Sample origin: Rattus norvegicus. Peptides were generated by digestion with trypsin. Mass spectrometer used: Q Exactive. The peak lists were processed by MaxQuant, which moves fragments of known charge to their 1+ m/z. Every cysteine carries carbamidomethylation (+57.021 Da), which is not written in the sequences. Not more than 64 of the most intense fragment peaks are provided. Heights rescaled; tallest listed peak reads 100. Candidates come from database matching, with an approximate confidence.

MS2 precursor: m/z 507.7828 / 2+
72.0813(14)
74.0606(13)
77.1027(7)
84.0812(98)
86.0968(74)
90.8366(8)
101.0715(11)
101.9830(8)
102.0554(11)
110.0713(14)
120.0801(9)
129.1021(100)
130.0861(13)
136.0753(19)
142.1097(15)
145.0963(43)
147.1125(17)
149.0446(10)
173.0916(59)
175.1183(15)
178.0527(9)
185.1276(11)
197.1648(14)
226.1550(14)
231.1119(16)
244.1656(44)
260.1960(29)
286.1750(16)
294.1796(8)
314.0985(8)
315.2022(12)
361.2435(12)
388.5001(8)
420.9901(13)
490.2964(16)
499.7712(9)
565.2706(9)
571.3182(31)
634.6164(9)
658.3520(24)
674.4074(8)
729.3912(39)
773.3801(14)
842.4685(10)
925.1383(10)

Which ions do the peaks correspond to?
175.1183,y1
571.3182,y5
658.3520,y6
729.3912,y7
842.4685,y8
173.0916,b2
286.1750,b3
74.0606,a1
145.0963,a2
86.0968,imm(L/I)

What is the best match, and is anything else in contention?
TALASPTPTR
Certainty: 0.99

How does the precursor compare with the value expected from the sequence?
The error is +0.5 ppm, given a calculated m/z of 507.7826.

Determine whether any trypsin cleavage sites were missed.
There are none.

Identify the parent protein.
RCG35999, isoform CRA_b (Smtn, A6IKC2), residues 353 to 362.